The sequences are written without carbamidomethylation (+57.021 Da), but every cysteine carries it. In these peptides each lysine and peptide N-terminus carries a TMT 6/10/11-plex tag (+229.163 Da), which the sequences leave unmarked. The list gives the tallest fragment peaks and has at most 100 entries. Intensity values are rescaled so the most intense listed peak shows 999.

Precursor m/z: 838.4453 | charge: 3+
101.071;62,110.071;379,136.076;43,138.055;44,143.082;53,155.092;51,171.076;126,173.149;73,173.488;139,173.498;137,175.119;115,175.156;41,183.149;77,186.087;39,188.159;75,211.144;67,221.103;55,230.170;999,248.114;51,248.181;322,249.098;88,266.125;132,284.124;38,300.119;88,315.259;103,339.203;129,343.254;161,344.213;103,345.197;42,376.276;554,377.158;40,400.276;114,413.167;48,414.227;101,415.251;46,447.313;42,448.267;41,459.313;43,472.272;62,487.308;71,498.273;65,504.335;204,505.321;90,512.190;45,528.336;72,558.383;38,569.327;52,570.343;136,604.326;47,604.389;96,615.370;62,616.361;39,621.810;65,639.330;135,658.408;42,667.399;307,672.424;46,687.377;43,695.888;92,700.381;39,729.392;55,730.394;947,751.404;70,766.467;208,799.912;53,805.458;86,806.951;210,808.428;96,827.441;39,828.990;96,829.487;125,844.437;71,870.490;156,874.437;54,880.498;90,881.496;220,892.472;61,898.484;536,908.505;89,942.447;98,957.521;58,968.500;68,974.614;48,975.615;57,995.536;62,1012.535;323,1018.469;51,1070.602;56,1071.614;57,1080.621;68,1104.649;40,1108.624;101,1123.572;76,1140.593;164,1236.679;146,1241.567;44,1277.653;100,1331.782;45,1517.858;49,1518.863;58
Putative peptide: LGQSDPAPLQHQMDVYQK (confidence 99%)
Mods: only the fixed ones
Molecular formula: C105[13C]8H179N27[15N]2O33S
Monoisotopic mass: 2512.3150 Da
Cleavages seen: 17 of 17
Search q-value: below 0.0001
Residues the ladder does not order: none
Annotated peaks:
ion	m/z
imm(Q)	101.071
imm(H)	110.071
imm(Y)	136.076
internal PL-CO	183.149
internal GQ	186.087
internal PL	211.144
cleaved tag	230.170
internal QH	266.125
internal DPA	284.124
internal SDP	300.119
a1	315.259
internal PLQ	339.203
b1	343.254
y1	376.276
b2	400.276
y2-NH3	487.308
y2	504.335
internal HQMD	512.190
b3	528.336
internal PLQHQ	604.326
b4	615.370
y8²⁺	639.330
y3	667.399
b11²⁺	687.377
b5	730.394
b12²⁺	751.404
y4	766.467
y11-NH3²⁺	799.912
y11²⁺	808.428
b6	827.441
a7	870.490
b14²⁺	874.437
y5	881.496
y13²⁺	892.472
b7	898.484
b8	995.536
y6	1012.535
a9	1080.621
b9	1108.624
y7-NH3	1123.572
y7	1140.593
b10	1236.679
y8	1277.653
Likely co-fragmented peptide: NAGVEGSLIVEK (2+, m/z 837.49): b2 415.251, b3 472.272, y2 505.321, y3 604.389, b5 700.381, b7 844.437, b8 957.521, y7 974.614, b9 1070.602

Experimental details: The biological source of the sample is Sus scrofa domesticus. Conditions of this sample: strain: Large White; material: myocardial tissue. The digestion used trypsin. MS/MS on Orbitrap Fusion, fragmentation by HCD.